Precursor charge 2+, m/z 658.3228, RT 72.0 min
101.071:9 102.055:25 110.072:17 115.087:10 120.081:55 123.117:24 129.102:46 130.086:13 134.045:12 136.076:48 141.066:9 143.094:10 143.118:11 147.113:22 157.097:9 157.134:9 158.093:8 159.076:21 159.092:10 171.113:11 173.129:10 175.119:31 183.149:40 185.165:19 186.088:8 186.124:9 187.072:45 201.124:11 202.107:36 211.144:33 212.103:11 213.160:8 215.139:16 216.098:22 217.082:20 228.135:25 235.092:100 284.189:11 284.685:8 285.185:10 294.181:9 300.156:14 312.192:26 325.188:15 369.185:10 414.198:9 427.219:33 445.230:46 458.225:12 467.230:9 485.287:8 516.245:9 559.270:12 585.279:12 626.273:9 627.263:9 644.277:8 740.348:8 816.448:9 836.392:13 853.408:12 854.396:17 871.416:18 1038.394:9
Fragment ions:
mz,ion
134.045,y1 +D
235.092,y2 +T
445.230,y4 +PL
559.270,y5 +N
187.072,b2 +GE
300.156,b3 +I
414.198,b4 +N
871.416,b8
217.082,y2-H2O
427.219,y4-H2O
626.273,b6-H2O
627.263,b6-NH3
740.348,b7-NH3
853.408,b8-H2O
854.396,b8-NH3
159.076,a2
294.181,internal PLT-H2O
312.192,internal PLT
325.188,internal LNP
458.225,internal EINT
102.055,imm(E)
Sequence: GEINTELNPLTD
Probability: 99%
Chemical formula: C55H90N14O23
Mass error: +0.5 ppm
Bonds covered: 7 of 11
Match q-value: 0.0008
Protein match: Cation-transporting P-type ATPase N-terminal domain-containing protein (Esi_0016_0197, D7FLP6)
Location: 837-848
Species: Ectocarpus siliculosus
Measured neutral mass: 1314.631 Da
Residues whose order the peaks leave open: G1-E2, T5-L7, P9-L10

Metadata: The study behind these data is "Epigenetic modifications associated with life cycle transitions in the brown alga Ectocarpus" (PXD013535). Organism(s): Ectocarpus siliculosus. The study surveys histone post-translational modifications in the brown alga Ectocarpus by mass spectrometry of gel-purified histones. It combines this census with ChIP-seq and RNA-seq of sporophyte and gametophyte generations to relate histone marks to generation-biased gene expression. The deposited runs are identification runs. Sample details: strain: Ec32; material: histones from isolated nuclei; extract: acid-extracted histones, SDS-PAGE gel band, protease digest. Digestion: trypsin. MS/MS on Q Exactive HF-X, fragmentation by HCD.